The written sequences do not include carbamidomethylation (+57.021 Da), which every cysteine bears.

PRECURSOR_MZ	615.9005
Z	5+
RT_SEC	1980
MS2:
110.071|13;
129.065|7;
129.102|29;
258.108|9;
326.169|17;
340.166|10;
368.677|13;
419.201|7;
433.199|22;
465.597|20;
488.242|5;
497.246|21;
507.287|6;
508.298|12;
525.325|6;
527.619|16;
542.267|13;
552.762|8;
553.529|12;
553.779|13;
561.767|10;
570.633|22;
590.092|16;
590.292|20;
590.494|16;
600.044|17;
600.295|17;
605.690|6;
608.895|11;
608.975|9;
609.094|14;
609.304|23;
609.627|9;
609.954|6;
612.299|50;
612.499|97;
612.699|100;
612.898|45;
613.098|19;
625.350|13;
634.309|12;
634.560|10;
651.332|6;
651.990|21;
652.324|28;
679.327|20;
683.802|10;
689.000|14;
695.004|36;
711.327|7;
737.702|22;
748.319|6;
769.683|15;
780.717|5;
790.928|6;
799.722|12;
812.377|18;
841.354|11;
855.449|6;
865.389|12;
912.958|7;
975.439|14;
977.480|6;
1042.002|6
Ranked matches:
  ERQQHGEKEEDEGEQPRPFPFPRPR, confident, 99%
Theoretical neutral mass: 3074.4707 Da
Share of listed intensity explained: 75%
Bond coverage: 14 of 24
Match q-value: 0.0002
Measured neutral mass: 3074.466 Da
Order not shown by the fragments: R2-Q4, G13-E14, Q15-R17, P18-F19, P20-F21, P22-R25
Matched peaks: H immonium = 110.071 | b(5)(2+) = 340.166 | b(6)(2+) = 368.677 | b(7)(2+) = 433.199 | y(11)(3+) = 465.597 | b(8)-H2O(2+) = 488.242 | b(8)(2+) = 497.246 | y(8)(2+) = 507.287 | y(4)-NH3 = 508.298 | y(4) = 525.325 | y(13)(3+) = 527.619 | b(4) = 542.267 | b(9)-H2O(2+) = 552.762 | b(9)(2+) = 561.767 | y(14)(3+) = 570.633 | y(24)(5+) = 590.092 | y(24)(5+) M+1 = 590.292 | y(24)(5+) M+2 = 590.494 | y(15)(3+) = 608.975 | precursor-H2O(5+) = 612.299 | precursor-NH3(5+) = 612.499 | precursor-NH3(5+) M+1 = 612.699 | precursor-NH3(5+) M+2 = 612.898 | precursor-NH3(5+) M+3 = 613.098 | y(10)-NH3(2+) = 625.350 | a(5) = 651.332 | y(16)(3+) = 651.990 | y(16)(3+) M+1 = 652.324 | b(5) = 679.327 | b(11)(2+) = 683.802 | y(17)(3+) = 695.004 | y(18)(3+) = 737.702 | b(12)(2+) = 748.319 | b(19)(3+) = 769.683 | y(19)(3+) = 780.717 | y(13)(2+) = 790.928 | y(20)(3+) = 799.722 | b(14)(2+) = 841.354 | y(14)(2+) = 855.449 | b(7) = 865.389 | y(15)(2+) = 912.958 | y(16)(2+) = 977.480 | y(17)(2+) = 1042.002
Probable co-eluting peptide: AGEYTDYASQK (2+, m/z 616.77): b(2) = 129.065 | b(3) = 258.108 | y(6) = 711.327 | y(7) = 812.377 | y(8) = 975.439

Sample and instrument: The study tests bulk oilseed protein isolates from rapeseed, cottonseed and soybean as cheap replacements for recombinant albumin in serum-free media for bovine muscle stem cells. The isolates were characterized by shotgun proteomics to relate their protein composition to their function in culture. Experimental condition: organism: Glycine max; material: soybean protein isolate; extract: alkaline extraction, acid precipitation, soluble at pH 7.2, ultrafiltration 3 kDa. Protease used: trypsin. Fragmentation was carried out by HCD, with Orbitrap Exploris 480 as the instrument.